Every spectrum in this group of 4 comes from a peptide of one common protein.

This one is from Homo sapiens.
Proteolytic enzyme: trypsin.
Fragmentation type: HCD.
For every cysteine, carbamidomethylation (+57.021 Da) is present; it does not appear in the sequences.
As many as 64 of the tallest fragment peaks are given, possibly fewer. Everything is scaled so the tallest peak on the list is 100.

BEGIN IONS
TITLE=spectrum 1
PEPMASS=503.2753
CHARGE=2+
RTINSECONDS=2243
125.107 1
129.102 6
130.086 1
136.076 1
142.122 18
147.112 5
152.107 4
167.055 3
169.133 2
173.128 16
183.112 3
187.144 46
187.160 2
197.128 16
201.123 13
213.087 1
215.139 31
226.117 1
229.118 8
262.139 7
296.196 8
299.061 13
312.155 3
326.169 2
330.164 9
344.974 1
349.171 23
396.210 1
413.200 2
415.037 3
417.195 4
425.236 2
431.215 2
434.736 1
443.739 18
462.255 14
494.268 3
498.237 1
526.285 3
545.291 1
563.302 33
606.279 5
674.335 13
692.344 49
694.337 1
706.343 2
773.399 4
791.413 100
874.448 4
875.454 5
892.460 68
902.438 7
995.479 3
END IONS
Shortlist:
* ITVETLSDK 99%
Assigned peaks:
791.413 y(7)
892.460 y(8)
692.344 y(6)
187.144 a(2)
563.302 y(5)
215.139 b(2)
349.171 y(3)
197.128 b(2)-H2O
173.128 internal TV-CO
462.255 y(4)
674.335 y(6)-H2O
201.123 internal TV
330.164 internal TVE
229.118 internal VE
296.196 b(3)-H2O
262.139 y(2)
129.102 y(1)-H2O
147.112 y(1)
417.195 internal TLSD
874.448 y(8)-H2O
773.399 y(7)-H2O
494.268 precursor-H2O²⁺
183.112 internal TV-H2O
526.285 b(5)-H2O
312.155 internal TVE-H2O
431.215 internal TVET
425.236 b(4)-H2O
396.210 y(7)²⁺
545.291 y(5)-H2O
130.086 y(1)-NH3

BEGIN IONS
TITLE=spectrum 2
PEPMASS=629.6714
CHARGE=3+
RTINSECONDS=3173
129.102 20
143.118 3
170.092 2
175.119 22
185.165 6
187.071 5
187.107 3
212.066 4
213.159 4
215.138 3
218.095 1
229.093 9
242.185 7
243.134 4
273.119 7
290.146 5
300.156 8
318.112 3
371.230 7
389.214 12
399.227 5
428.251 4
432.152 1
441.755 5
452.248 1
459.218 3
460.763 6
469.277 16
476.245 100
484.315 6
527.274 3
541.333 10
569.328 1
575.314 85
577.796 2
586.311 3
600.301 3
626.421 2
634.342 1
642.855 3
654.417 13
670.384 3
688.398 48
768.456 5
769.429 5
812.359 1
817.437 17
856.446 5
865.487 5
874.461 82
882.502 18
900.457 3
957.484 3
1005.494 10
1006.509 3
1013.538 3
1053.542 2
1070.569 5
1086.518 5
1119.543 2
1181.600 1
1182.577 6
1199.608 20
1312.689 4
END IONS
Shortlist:
* LKELGINNMGELVSVDR 95%
Assigned peaks:
476.245 y(4)
575.314 y(5)
874.461 y(8)
688.398 y(6)
175.119 y(1)
1199.608 b(11)
882.502 b(8)
817.437 y(7)
654.417 b(6)
389.214 y(3)
1005.494 y(9)
541.333 b(5)
229.093 internal NN
300.156 internal ELG
242.185 b(2)
371.230 b(3)
273.119 y(2)-NH3
185.165 internal LV-CO
1182.577 b(11)-NH3
484.315 b(4)
768.456 b(7)
290.146 y(2)
187.071 internal GE
856.446 y(8)-H2O
441.755 b(8)²⁺
1070.569 b(10)
213.159 internal LV
243.134 internal EL
428.251 internal KELG
1312.689 b(12)
1013.538 b(9)
600.301 b(11)²⁺
527.274 b(10)-NH3²⁺
318.112 internal MGE
670.384 y(6)-H2O
215.138 internal EL-CO
459.218 y(4)-NH3
187.107 internal VS
1053.542 b(10)-NH3
1119.543 y(10)
626.421 a(6)
432.152 internal NMGE
1181.600 b(11)-H2O

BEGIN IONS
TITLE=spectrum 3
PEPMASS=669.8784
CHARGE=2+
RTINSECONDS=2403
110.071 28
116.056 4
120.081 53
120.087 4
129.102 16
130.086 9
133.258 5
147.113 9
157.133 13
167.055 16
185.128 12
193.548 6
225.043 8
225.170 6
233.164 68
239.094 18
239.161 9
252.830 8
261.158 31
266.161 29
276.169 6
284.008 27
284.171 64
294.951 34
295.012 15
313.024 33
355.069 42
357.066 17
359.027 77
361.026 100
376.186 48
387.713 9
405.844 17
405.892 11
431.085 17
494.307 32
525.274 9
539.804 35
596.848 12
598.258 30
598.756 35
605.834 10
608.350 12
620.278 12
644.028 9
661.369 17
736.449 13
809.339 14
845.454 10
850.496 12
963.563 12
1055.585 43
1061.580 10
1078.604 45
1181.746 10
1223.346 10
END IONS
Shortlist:
* FLDLNKNPIHK 99%
Assigned peaks:
233.164 a(2)
284.171 y(2)
120.081 immonium F
376.186 b(3)
1078.604 y(9)
1055.585 b(9)
539.804 y(9)²⁺
494.307 y(4)
261.158 b(2)
266.161 y(2)-H2O
110.071 immonium H
661.369 precursor-NH3²⁺
129.102 y(1)-H2O
736.449 y(6)
608.350 y(5)
850.496 y(7)
963.563 y(8)
1061.580 y(9)-NH3
845.454 b(7)
147.113 y(1)
130.086 y(1)-NH3

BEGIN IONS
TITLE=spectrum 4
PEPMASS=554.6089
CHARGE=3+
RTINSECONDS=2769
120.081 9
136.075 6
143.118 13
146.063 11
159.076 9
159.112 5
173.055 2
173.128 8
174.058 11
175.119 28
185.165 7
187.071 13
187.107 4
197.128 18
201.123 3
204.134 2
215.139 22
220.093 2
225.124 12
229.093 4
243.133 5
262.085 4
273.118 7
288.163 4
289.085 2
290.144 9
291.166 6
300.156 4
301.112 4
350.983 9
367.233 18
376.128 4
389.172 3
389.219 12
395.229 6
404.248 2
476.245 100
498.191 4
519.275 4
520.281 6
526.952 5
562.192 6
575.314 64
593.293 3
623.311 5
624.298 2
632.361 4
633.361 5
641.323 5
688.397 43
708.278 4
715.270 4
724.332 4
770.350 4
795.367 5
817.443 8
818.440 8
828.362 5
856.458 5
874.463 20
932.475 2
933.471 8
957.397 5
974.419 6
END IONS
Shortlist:
* ELGINNM(ox)GELVSVDR 99%
Assigned peaks:
476.245 y(4)
575.314 y(5)
688.397 y(6)
175.119 y(1)
215.139 a(2)
874.463 y(8)
187.071 internal GE
225.124 b(2)-H2O
290.144 y(2)
159.076 internal GE-CO
818.440 y(7)+i
817.443 y(7)
273.118 y(2)-NH3
395.229 b(4)-H2O
974.419 b(9)
641.323 b(6)
243.133 b(2)
957.397 b(9)-NH3
159.112 internal VS-CO
828.362 b(8)-NH3
856.458 y(8)-H2O
623.311 b(6)-H2O
300.156 b(3)
770.350 b(7)-H2O
262.085 internal NM(ox)
376.128 internal NNM(ox)
288.163 y(5)²⁺
187.107 internal VS
229.093 internal NN
624.298 b(6)-NH3

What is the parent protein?
Leucine-rich repeat neuronal protein 1 (LRRN1, Q6UXK5).

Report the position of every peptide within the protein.
FLDLNKNPIHK (267-277), LKELGINNMGELVSVDR (289-305), ELGINNMGELVSVDR (291-305), ITVETLSDK (467-475).

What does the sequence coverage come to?
5% coverage, from 37 of 716 residues.